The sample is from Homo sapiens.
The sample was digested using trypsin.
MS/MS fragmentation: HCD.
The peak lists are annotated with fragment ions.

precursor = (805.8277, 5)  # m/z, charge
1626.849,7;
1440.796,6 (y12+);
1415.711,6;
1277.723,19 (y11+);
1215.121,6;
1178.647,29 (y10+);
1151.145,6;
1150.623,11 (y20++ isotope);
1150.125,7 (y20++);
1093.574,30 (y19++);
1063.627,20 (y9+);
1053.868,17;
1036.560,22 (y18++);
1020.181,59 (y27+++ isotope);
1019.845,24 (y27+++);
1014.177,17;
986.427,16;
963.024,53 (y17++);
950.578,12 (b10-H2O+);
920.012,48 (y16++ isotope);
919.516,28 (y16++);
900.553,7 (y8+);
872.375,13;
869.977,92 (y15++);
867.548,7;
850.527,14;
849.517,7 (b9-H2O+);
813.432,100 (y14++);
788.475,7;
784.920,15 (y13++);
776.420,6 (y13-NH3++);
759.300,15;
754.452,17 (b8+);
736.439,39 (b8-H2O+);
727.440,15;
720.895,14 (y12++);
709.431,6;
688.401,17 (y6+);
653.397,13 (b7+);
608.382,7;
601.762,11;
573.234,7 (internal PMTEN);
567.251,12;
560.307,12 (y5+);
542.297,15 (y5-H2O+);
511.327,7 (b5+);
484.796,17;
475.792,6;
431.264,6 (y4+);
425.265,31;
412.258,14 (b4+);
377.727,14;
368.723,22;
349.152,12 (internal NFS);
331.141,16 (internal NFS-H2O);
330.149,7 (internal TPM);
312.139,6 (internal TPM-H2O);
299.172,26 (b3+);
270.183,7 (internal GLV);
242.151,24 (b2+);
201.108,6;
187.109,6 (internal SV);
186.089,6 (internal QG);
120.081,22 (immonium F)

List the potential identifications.
1. LQGLVAATITPMTENGEINFSVIGQYVDYLVKEQGVK 99%

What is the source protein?
N-acetylneuraminate lyase (NPL, Q9BXD5), residues 8 to 44.